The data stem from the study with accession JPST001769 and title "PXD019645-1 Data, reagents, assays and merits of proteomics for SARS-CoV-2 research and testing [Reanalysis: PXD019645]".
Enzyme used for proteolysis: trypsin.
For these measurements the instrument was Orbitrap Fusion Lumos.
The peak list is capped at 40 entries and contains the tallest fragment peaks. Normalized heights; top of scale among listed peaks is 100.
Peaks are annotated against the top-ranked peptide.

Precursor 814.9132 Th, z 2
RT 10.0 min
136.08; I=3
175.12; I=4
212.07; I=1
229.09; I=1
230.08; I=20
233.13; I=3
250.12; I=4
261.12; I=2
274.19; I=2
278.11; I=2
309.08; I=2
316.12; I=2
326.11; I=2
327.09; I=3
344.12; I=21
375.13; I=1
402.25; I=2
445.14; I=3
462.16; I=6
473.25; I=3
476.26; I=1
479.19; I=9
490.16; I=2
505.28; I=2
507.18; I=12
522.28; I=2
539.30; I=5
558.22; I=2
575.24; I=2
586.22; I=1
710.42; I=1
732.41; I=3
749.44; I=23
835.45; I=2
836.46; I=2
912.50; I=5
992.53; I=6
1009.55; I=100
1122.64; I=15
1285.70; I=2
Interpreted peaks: 136.08 [imm(Y)], 175.12 [y1], 212.07 [b2-18], 229.09 [int NN], 230.08 [b2], 233.13 [int PY-28], 250.12 [int NY-28], 261.12 [int PY], 274.19 [y2], 278.11 [int NY], 316.12 [a3], 326.11 [b3-18], 327.09 [b3-17], 344.12 [b3], 402.25 [y3], 476.26 [int PIHQ], 479.19 [a4], 490.16 [b4-17], 505.28 [y8^2], 507.18 [b4], 522.28 [y4-17], 539.30 [y4], 732.41 [y6-17], 749.44 [y6], 912.50 [y7], 992.53 [y8-17], 1009.55 [y8], 1122.64 [y9], 1285.70 [y10]
Ranking:
1. DNNYLPYPIHQVR - very high, 99%
Modified residues: none | Molecular formula: C74H109N21O21 | Error: +0.7 ppm | Matched intensity: 91%